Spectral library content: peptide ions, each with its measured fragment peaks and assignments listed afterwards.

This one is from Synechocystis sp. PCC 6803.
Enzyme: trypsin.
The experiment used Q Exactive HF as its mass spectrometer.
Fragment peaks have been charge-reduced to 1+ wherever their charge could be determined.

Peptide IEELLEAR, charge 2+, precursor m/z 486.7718
102.055 <6> imm(E)
103.039 <20>
111.044 <16>
112.087 <3> imm(R-NH3)
120.786 <2>
123.080 <4>
129.055 <5>
131.070 <6>
133.086 <34>
136.076 <5>
150.789 <2>
151.096 <4>
155.070 <20>
161.322 <2>
169.049 <6>
172.989 <6>
173.081 <5>
175.119 <12> y1+
177.112 <13>
187.144 <4>
190.881 <3>
197.128 <5>
201.123 <4>
202.782 <2>
213.075 <4>
213.548 <2>
215.139 <74> a2+
215.455 <3>
215.460 <35>
229.015 <3>
232.527 <2>
243.133 <49> b2+
246.156 <32> y2+
248.262 <2>
259.092 <4> internal EE
271.115 <6>
275.112 <6>
319.138 <4>
340.173 <2>
352.257 <3>
367.270 <4>
372.176 <13> b3+
375.198 <11> y3+
389.721 <3>
391.694 <3>
397.460 <2>
404.226 <4>
409.291 <27>
427.302 <68>
440.722 <3>
444.244 <3>
455.248 <5>
458.731 <3>
469.228 <5>
601.366 <28> y5+
633.411 <2>
649.256 <3>
658.976 <2>
702.026 <3>
730.408 <100> y6+
841.438 <6> y7-H2O+
853.100 <2>
859.451 <54> y7+
969.165 <2>
Confidence: 0.99

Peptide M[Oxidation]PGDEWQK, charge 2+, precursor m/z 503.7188
102.055 <10> imm(E)
103.703 <3>
110.072 <10>
113.802 <3>
114.482 <3>
116.017 <3>
118.182 <3>
120.081 <3>
120.390 <3>
126.077 <3>
128.071 <4>
129.102 <52> y1-H2O+
130.065 <11>
130.086 <27> y1-NH3+
136.076 <15>
147.113 <40> y1+
149.045 <17>
153.102 <3>
159.092 <8> imm(W)
167.055 <39>
170.544 <3>
173.925 <3>
181.097 <13> b2-CH4SO+
188.709 <3>
200.074 <10>
215.323 <3>
215.332 <6>
215.338 <54>
217.100 <3> a2+
217.934 <3>
239.095 <4>
240.134 <5>
245.095 <8> b2+
249.535 <3>
253.092 <6>
257.160 <7> y2-H2O+
258.144 <17> y2-NH3+
262.140 <8>
275.171 <6> y2+
281.050 <8>
299.061 <100>
322.443 <3>
341.312 <3>
344.975 <23>
356.939 <3>
359.028 <9>
364.105 <3>
381.138 <3>
384.950 <3>
399.152 <3> internal PGDE
415.035 <33>
430.201 <3> y7++
454.655 <3>
461.250 <11> y3+
471.719 <11> precursor-CH4SO++
590.293 <6> y4+
623.314 <3>
668.266 <7> b6-CH4SO+
762.341 <33> y6+
796.324 <4> b7-CH4SO+
805.473 <3>
848.610 <4>
859.395 <34> y7+
1012.133 <3>
Confidence: 0.99

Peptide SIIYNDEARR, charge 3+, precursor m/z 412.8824
105.066 <2>
110.071 <2>
112.087 <3> imm(R-NH3)
120.081 <2>
128.107 <6>
129.066 <1>
129.102 <9>
130.086 <2>
136.076 <21> imm(Y)
143.118 <1>
147.113 <3>
148.977 <4>
166.987 <4>
173.128 <100> a2+
175.119 <10> y1+
199.180 <2>
201.123 <15> b2+
214.143 <9>
226.082 <2>
233.164 <3>
239.089 <4>
249.159 <10> internal IY-CO
262.139 <2>
271.140 <6>
277.154 <2> internal IY
278.113 <1> internal YN
323.666 <1> y5++
380.688 <4> y6++
385.230 <1> y3-NH3+
386.785 <1>
393.140 <1> internal YND
394.793 <1>
394.941 <4>
395.073 <1>
402.256 <2> y3+
402.779 <2>
430.774 <1>
453.706 <1> y7-NH3++
514.273 <1> y4-NH3+
531.299 <12> y4+
566.259 <2>
575.303 <1> y9++
608.223 <1>
629.299 <1> y5-NH3+
700.336 <1>
743.341 <7> y6-NH3+
760.367 <2> y6+
767.332 <1>
862.400 <3>
880.413 <4>
906.404 <6>
923.431 <23> y7+
1036.515 <61> y8+
Confidence: 0.99

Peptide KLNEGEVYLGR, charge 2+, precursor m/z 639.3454
101.071 <2>
101.108 <6> a1+
107.049 <3>
109.065 <7>
110.071 <3>
123.080 <36>
125.060 <2>
128.071 <6>
129.102 <100>
135.080 <2>
136.075 <6> imm(Y)
137.096 <3>
139.075 <6>
155.106 <2>
161.096 <2>
169.086 <4>
172.108 <2>
175.119 <8> y1+
185.128 <2>
192.015 <2>
197.165 <7>
209.971 <2>
215.113 <3> y2-NH3+
215.414 <2>
215.421 <24>
224.176 <9> b2-H2O+
225.159 <2> b2-NH3+
232.140 <7> y2+
242.150 <2>
242.186 <8> b2+
244.093 <5> internal NE
251.635 <2>
311.208 <2>
312.166 <6>
338.218 <3> b3-H2O+
345.224 <5> y3+
356.229 <4> b3+
371.022 <8>
397.291 <3>
398.238 <2>
410.202 <2>
424.972 <2>
430.910 <2>
473.928 <5>
485.272 <4> b4+
490.237 <2>
508.287 <10> y4+
607.355 <16> y5+
608.182 <3>
672.596 <2>
689.003 <2>
736.398 <8> y6+
793.420 <43> y7+
922.416 <2>
922.461 <27> y8+
996.441 <3>
1019.478 <3> y9-NH3+
1032.917 <2>
1036.504 <89> y9+
1046.549 <2> b9+
1149.588 <55> y10+
1160.553 <3>
1260.656 <13>
1277.683 <66> precursor+
Confidence: 0.99

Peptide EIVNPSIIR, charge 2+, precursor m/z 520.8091
102.055 <4> a1+
103.039 <2>
109.065 <2>
110.072 <1>
120.081 <2>
129.066 <6>
129.102 <4>
133.086 <44>
147.900 <1>
149.045 <5>
167.055 <14>
168.055 <2>
169.052 <1>
169.097 <4>
172.990 <1>
175.096 <2>
175.119 <12> y1+
177.112 <16>
186.123 <3> internal VN-CO
197.092 <2>
197.128 <16>
214.118 <20> internal VN
215.139 <70> a2+
215.472 <4>
215.479 <10>
221.138 <2>
223.063 <4>
225.123 <7> b2-H2O+
235.108 <1>
239.095 <3>
243.134 <28> b2+
271.176 <2> y2-NH3+
280.165 <1>
281.050 <2>
288.202 <5> y2+
293.189 <4> y5++
296.188 <1>
296.197 <4>
299.058 <52>
324.191 <7> b3-H2O+
333.185 <1>
342.202 <3> b3+
344.974 <8>
359.025 <7>
393.212 <4>
401.286 <3> y3+
411.259 <1> internal PSII
416.034 <7>
438.233 <1> b4-H2O+
488.319 <6> y4+
503.306 <2>
567.363 <1> y5-H2O+
568.344 <2> y5-NH3+
585.371 <100> y5+
682.388 <4> y6-NH3+
699.414 <50> y6+
710.382 <10>
798.482 <57> y7+
809.451 <5>
936.013 <1>
1027.526 <1>
Confidence: 0.99

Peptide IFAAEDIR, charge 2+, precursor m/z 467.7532
105.034 <4>
105.426 <3>
106.351 <3>
116.671 <3>
120.081 <56> imm(F)
128.974 <3>
129.102 <7>
141.630 <4>
175.119 <11> y1+
177.154 <4>
191.117 <7>
213.969 <10>
213.976 <83>
214.964 <3>
229.388 <4>
233.164 <74> a2+
261.159 <16> b2+
288.203 <71> y2+
359.026 <4>
372.454 <4>
379.730 <4>
380.112 <19>
385.921 <7>
385.939 <6>
386.434 <4>
403.932 <44>
403.949 <10>
407.768 <4>
425.146 <11>
444.739 <4>
448.458 <4>
459.447 <4>
485.668 <4>
490.190 <4>
537.314 <9>
603.309 <32> y5+
621.501 <4>
674.346 <100> y6+
706.619 <4>
724.898 <5>
821.414 <35> y7+
873.125 <4>
Confidence: 0.99